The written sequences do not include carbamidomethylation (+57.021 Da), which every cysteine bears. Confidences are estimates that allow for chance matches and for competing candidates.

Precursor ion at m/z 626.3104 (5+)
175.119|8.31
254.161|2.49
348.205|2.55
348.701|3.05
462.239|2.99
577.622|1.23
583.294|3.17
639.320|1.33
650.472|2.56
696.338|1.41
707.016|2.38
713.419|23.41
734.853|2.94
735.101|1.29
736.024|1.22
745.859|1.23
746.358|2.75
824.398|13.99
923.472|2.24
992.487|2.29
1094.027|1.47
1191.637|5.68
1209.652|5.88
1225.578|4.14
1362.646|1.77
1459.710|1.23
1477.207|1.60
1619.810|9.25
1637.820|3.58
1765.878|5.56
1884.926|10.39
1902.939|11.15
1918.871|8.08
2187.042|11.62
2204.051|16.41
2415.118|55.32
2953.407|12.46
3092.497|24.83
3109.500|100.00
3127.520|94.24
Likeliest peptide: RPEQQGQVSSQHQGGQGEARPGDRRPER [90%]
PTMs: none
Calculated mass: 3126.5164 Da
Error: -0.3 ppm
Share of listed intensity explained: 66%
Cleavages seen: 11 of 27
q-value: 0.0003
Observed mass: 3126.516 Da
Order taken from the database: R1-P2, E3-Q5, S9-Q11, G14-E18, A19-D23, R24-E27
Marked peaks:
- 175.119: y1
- 713.419: y5
- 1209.652: y10
- 1637.820: y15
- 1765.878: y16
- 1902.939: y17
- 254.161: b2
- 639.320: b5
- 696.338: b6
- 824.398: b7
- 923.472: b8
- 462.239: b8^2
- 1225.578: b11
- 1362.646: b12
- 745.859: b13^2
- 1918.871: b18
- 2415.118: b23
- 2953.407: b27
- 1477.207: b27^2
- 348.205: y5-18^2
- 348.701: y5-17^2
- 1191.637: y10-18
- 1619.810: y15-18
- 1884.926: y17-18
- 2187.042: y20-18
- 1094.027: y20-18^2
- 992.487: b9-18
- 3127.520: prec

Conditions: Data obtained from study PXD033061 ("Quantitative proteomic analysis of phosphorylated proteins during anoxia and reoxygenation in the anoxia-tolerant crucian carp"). Organism(s): Carassius carassius. Experimental condition: material: brain; extract: phosphopeptides (TiO2 enrichment). Enzyme: trypsin. Data acquired on Q Exactive.